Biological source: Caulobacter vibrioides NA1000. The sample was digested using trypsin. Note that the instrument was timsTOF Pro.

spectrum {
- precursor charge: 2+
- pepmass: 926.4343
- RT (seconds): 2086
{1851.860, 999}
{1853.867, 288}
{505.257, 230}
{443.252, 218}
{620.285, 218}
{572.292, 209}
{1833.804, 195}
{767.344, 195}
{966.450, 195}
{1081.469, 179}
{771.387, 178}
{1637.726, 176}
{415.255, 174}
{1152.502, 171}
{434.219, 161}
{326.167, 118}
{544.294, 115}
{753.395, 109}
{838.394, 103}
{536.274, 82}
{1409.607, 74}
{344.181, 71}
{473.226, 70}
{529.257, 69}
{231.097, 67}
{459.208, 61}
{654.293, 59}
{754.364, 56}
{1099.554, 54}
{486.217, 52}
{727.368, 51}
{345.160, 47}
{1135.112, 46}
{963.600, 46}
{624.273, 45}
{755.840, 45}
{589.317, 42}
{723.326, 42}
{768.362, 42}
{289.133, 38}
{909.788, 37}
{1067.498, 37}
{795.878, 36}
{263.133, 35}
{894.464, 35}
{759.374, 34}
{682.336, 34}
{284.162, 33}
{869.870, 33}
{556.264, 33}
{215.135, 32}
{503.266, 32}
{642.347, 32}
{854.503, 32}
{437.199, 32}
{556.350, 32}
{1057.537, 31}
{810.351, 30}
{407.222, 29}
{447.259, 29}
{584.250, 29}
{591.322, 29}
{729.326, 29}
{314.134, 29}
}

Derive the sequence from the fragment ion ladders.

The precursor ion at m/z 926.4343 carries charge 2+, so its neutral mass is 1850.854 Da.

The y series goes from the C-terminus, and its starting value is water plus a proton (19.018):
y 434.219: +415.201 = unidentified residues
y 505.257: +71.038 = A
y 620.285: +115.028 = D
y 767.344: +147.059 = F
y 838.394: +71.050 = A
y 966.450: +128.056 = Q
y 1081.469: +115.019 = D
y 1152.502: +71.033 = A
y 1409.607: +257.105 = tentatively A + W, or E + Q, order unknown
y 1637.726: +228.119 = tentatively D + L/I, or E + V, order unknown
MH+ minus the last y ion: 214.14 = tentatively L/I + T, order unknown

The b-ion series, read from the N-terminus, with a start of 1.007 (one proton):
b2 215.135: +214.128 = tentatively L/I + T, order unknown
b3 344.181: +129.046 = E
b4 443.252: +99.071 = V
b5 572.292: +129.040 = E
b7 771.387: +199.095 = tentatively A + Q, order unknown

Joining the ladders at b 572.292 and y 1152.502: 128.07 = Q

These steps get as far as [214.128]EVEQADQAFDA[415.201], leaving the gaps open.

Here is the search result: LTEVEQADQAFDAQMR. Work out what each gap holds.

Gap 214.128 -> LT (214.132)
Gap 415.201 -> QMR (415.200)
Its calculated mass is 1850.847 Da, and the precursor gives 1850.854.

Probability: 99%
Ion assignments: prec at 1851.860 | y4 at 505.257 | b4 at 443.252 | y5 at 620.285 | b5 at 572.292 | y6 at 767.344 | y8 at 966.450 | y9 at 1081.469 | b7 at 771.387 | y14 at 1637.726 | a4 at 415.255 | y10 at 1152.502 | y3 at 434.219 | b3-H2O at 326.167 | a5 at 544.294 | y7 at 838.394 | y12 at 1409.607 | b3 at 344.181 | int TE at 231.097 | int TEVE at 459.208 | b7-NH3 at 754.364 | int EVEQ at 486.217 | y2-NH3 at 289.133 | b10-H2O at 1067.498 | b6-H2O at 682.336 | b2 at 215.135 | y14-H2O++ at 810.351